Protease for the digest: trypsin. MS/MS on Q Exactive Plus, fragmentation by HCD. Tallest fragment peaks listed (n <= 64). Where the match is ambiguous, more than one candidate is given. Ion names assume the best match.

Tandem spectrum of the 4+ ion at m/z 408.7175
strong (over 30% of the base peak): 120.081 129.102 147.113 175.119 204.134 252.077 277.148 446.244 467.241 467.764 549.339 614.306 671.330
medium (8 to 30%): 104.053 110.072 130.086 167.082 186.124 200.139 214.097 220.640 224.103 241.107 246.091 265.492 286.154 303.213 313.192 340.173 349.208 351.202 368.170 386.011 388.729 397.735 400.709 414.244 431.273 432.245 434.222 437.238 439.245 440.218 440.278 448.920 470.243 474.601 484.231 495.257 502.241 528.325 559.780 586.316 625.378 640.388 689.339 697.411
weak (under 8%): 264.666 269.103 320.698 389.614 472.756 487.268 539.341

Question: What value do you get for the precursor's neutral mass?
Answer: It is 1630.841 Da, since (m/z − 1.00728) × 4 gives that value.

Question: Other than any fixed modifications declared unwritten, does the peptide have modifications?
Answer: Affirmative: phosphorylation on S7.

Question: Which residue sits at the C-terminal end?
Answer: Arginine, symbol R.

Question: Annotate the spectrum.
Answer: 175.12: y1; 303.21: y2; 220.64: y3++; 539.34: y4; 640.39: y5; 320.70: y5++; 697.41: y6; 349.21: y6++; 397.74: y7++; 265.49: y7+++; 487.27: b4; 388.73: y7-H2O++; 432.25: y8-H3PO4++; 467.76: y9-H3PO4++; 470.24: b4-NH3; 104.05: imm(M); 110.07: imm(H)

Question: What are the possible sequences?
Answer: LKMNIAS[Phospho]PGTVHKR
Confidence in the match: very high

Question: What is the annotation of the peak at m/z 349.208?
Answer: Identity of m/z 349.208: y6++ - the last 6 residues (GTVHKR), charge 2+.

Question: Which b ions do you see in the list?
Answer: b4.